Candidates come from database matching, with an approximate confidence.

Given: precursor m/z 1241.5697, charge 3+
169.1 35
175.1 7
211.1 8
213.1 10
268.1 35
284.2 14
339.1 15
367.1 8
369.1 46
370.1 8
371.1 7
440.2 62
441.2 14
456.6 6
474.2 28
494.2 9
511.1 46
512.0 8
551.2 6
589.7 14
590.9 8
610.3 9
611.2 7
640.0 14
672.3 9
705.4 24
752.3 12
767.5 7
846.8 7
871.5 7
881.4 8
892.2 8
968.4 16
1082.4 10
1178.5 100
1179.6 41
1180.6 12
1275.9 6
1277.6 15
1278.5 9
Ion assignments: -
Likeliest peptide: not identified

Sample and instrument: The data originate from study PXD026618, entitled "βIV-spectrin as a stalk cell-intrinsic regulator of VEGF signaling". The sample was sourced from Mus musculus. Sample conditions: material: endothelial cells. Recorded on Orbitrap Fusion Lumos. Fragments were measured at unit resolution, so match them within 0.5 m/z.